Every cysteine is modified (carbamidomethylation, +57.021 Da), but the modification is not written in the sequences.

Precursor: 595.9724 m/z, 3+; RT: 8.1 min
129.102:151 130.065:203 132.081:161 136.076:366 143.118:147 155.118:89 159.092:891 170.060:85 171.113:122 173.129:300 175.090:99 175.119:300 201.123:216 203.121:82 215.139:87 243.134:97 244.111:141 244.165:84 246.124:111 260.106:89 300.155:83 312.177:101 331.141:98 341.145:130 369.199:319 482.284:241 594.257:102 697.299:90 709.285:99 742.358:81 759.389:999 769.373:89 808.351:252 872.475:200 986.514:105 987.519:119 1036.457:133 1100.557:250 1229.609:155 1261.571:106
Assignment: LSWGLENNIYNLGHR - 99%
PTMs: none | Molecular formula: C80H120N24O23 | Error: -0.2 ppm | Intensity explained: 70% | Bond coverage: 10 of 14 | Protein match: Formamidase (amiF, O25836) | Location: 268-282 | Taxon: Helicobacter pylori | Observed mass: 1784.895 Da | Residues the ladder does not order: L1-S2, W3-L5, Y10-N11
Peak labels:
  759.39 y6+
  159.09 imm W
  136.08 imm Y
  369.20 y3+
  173.13 a2+
  175.12 y1+
  1100.56 y9+
  482.28 y4+
  201.12 b2+
  872.48 y7+
  1229.61 y10+
  143.12 int(GL-CO)
  171.11 int(GL)
  987.52 y8+ isotope
  986.51 y8+
  312.18 y2+
  331.14 int(SWG)
  243.13 int(LE)
  215.14 int(LE-CO)
  300.16 int(GLE)
  742.36 y6-NH3+

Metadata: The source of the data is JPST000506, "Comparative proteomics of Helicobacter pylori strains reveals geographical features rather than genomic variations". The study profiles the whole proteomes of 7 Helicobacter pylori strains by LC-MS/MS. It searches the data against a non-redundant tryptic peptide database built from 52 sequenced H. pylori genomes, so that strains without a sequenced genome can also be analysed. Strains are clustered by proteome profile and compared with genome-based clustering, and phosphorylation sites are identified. Sample details: organism: Helicobacter pylori. Protease used: trypsin.